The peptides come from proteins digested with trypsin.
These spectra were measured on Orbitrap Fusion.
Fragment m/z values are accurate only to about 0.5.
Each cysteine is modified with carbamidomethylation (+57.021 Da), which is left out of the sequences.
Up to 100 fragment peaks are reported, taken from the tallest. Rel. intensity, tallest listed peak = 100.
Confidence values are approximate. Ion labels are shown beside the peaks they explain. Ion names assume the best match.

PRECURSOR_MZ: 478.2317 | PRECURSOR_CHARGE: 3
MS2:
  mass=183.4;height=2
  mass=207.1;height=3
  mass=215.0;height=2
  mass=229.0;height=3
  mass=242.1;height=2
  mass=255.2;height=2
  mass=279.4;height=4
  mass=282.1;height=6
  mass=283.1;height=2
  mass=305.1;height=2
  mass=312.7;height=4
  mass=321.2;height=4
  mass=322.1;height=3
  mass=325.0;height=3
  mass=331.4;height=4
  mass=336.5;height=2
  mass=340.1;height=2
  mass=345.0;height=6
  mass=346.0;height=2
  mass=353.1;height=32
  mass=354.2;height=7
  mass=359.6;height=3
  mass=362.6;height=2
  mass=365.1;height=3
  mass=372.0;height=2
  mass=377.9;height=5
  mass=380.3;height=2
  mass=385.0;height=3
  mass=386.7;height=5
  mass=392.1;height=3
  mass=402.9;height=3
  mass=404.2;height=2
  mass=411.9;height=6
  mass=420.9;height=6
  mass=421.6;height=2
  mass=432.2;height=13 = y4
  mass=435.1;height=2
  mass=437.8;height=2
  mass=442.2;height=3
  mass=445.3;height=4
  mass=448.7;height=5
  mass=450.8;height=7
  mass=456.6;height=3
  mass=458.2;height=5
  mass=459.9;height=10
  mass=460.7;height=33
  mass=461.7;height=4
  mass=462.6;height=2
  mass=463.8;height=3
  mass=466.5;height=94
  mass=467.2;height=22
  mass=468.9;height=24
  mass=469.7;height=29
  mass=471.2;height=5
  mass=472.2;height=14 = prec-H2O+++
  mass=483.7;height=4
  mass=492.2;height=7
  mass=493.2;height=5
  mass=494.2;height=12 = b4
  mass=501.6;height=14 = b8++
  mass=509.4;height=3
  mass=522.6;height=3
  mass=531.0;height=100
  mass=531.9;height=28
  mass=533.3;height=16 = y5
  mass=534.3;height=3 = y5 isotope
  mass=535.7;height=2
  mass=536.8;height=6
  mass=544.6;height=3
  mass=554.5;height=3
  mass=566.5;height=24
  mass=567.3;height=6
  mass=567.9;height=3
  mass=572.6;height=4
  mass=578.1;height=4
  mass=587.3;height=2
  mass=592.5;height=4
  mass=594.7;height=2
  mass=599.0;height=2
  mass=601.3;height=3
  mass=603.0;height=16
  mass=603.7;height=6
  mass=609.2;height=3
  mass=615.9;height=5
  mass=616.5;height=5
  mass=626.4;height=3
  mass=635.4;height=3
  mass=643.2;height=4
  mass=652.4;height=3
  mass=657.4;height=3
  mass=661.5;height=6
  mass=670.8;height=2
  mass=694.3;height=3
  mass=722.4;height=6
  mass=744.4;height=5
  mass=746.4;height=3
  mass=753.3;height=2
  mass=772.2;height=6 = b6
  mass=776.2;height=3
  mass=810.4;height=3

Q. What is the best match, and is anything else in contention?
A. HELNYDQTSLGR
Probability correct: 99%

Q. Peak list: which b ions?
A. b4, b6 and b8.

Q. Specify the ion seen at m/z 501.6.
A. m/z 501.6 is assigned as b8++, that is, the first 8 residues (HELNYDQT), charge 2+.

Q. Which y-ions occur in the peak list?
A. y4 and y5.